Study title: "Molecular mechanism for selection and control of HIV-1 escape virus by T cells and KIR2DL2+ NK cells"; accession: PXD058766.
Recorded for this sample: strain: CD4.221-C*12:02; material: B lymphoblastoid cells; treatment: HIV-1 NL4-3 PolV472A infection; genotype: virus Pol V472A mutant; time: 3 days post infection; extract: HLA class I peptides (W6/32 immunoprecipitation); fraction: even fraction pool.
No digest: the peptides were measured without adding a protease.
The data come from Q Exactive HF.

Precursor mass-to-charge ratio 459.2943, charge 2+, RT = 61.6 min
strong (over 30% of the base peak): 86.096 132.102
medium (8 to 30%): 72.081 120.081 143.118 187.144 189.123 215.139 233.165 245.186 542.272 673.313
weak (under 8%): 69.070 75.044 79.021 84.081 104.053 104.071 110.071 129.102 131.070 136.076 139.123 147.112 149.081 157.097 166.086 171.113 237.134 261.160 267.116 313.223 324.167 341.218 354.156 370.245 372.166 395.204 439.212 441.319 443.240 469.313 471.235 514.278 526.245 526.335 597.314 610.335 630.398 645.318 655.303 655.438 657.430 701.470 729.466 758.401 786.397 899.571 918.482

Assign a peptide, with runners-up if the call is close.
FIKAIGVGL
Confidence in the match: 95%
Lower-ranked matches: none

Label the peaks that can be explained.
72.081 = Imm-V | 84.081 = Imm-K-NH3 | 86.096 = Imm-L/I | 120.081 = Imm-F | 129.102 = int(GV-CO) | 132.102 = y1 | 157.097 = int(GV) | 171.113 = y2-H2O | 189.123 = y2 | 233.165 = a2 | 261.160 = b2 | 313.223 = int(IKA) | 341.218 = int(AIGV) | 370.245 = int(KAIG) | 630.398 = b6 | 657.430 = y7 | 701.470 = a7 | 729.466 = b7

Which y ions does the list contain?
y1, y2 and y7.

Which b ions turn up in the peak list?
b2, b6 and b7.

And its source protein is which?
L-aminoadipate-semialdehyde dehydrogenase-phosphopantetheinyl transferase (AASDHPPT, Q9NRN7, Homo sapiens), residues 183 to 191.